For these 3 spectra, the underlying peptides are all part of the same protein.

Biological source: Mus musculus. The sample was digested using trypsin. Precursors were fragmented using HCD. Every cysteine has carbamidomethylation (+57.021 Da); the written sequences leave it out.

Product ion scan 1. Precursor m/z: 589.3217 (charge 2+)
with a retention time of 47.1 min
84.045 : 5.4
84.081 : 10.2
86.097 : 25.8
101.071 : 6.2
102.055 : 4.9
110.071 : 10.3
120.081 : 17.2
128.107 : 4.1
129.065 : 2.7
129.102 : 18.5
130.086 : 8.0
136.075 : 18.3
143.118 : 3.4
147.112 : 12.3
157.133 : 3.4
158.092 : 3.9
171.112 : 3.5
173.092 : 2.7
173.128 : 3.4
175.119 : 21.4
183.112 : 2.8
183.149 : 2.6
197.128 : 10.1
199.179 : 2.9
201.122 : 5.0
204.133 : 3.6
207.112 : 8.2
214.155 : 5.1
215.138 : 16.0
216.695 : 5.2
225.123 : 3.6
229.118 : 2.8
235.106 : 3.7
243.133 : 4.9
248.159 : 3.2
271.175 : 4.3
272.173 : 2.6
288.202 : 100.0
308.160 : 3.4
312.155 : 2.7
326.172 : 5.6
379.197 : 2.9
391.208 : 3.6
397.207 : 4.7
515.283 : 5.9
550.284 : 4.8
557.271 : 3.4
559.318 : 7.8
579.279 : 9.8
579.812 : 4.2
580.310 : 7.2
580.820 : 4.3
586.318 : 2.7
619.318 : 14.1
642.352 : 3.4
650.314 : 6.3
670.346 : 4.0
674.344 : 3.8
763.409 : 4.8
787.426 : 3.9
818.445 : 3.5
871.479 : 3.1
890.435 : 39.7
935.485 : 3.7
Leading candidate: AYRLDGVDLR
Posterior probability: 99%
Interpreted peaks: 86.097 immonium L/I | 136.075 immonium Y | 158.092 y1-NH3 | 175.119 y1 | 201.122 int. LD-CO | 207.112 a2 | 229.118 int. LD | 235.106 b2 | 271.175 y2-NH3 | 288.202 y2 | 391.208 b3 | 559.318 y5 | 580.310 precursor-H2O^2+ | 619.318 b5 | 674.344 y6 | 787.426 y7 | 890.435 b8

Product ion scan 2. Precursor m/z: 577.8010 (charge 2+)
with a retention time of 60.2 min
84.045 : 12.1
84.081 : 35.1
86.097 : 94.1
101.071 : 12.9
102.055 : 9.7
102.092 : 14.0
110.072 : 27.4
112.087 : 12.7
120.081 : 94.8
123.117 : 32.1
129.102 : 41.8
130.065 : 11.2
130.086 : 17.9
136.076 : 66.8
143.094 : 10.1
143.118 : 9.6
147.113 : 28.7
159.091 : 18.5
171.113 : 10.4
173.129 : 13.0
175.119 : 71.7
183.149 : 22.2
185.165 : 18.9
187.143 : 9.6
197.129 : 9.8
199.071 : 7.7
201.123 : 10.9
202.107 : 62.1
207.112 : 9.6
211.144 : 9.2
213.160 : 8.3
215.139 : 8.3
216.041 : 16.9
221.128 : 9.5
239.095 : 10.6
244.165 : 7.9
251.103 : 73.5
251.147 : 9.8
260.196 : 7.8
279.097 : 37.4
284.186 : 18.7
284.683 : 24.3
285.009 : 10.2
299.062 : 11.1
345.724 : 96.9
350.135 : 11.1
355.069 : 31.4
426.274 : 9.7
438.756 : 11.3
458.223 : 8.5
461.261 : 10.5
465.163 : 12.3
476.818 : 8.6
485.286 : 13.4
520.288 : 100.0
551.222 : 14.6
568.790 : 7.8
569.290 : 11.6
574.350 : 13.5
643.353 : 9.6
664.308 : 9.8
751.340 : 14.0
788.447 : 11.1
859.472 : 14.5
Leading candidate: DYADVLFRR
Posterior probability: 99%
Interpreted peaks: 86.097 immonium L/I | 112.087 immonium R-NH3 | 120.081 immonium F | 136.076 immonium Y | 175.119 y1 | 185.165 int. VL-CO | 213.160 int. VL | 251.103 a2 | 279.097 b2 | 345.724 y5^2+ | 350.135 b3 | 438.756 y7^2+ | 461.261 y3-NH3 | 465.163 b4 | 520.288 y8^2+ | 569.290 precursor-NH3^2+ | 574.350 y4-NH3 | 788.447 y6-NH3 | 859.472 y7-NH3

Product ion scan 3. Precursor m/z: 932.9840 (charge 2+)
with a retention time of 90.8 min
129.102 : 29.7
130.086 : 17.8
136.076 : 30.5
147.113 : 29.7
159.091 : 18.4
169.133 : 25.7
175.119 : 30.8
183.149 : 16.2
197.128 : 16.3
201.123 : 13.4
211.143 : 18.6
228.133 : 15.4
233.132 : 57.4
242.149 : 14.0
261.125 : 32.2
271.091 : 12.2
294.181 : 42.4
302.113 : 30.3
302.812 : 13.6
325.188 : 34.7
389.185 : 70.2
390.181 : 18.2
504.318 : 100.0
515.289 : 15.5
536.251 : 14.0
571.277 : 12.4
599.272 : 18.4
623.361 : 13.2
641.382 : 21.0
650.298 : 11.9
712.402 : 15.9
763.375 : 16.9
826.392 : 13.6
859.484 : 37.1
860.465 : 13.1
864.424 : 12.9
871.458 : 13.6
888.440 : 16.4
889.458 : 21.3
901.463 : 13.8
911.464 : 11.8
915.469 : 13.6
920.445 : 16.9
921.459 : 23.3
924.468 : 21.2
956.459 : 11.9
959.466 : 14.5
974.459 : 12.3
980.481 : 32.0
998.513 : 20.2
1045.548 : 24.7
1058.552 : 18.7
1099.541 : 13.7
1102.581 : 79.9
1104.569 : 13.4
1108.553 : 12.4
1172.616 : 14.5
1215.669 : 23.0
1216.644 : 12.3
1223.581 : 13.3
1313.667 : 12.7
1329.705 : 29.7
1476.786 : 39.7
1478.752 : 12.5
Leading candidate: M[Oxidation]LQFNLGWFAHPIFK
Posterior probability: 99%
Interpreted peaks: 129.102 y1-H2O | 130.086 y1-NH3 | 147.113 y1 | 159.091 immonium W | 183.149 int. PI-CO | 197.128 b2-CH4SO | 211.143 int. PI | 228.133 int. NL | 233.132 a2 | 242.149 int. LQ | 261.125 b2 | 294.181 y2 | 325.188 b3-CH4SO | 389.185 b3 | 504.318 y4 | 536.251 b4 | 641.382 y5 | 650.298 b5 | 712.402 y6 | 763.375 b6 | 859.484 y7 | 924.468 precursor-NH3^2+ | 1045.548 y8 | 1102.581 y9 | 1215.669 y10 | 1329.705 y11 | 1476.786 y12

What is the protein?
Lactase/phlorizin hydrolase (Lct, F8VPT3).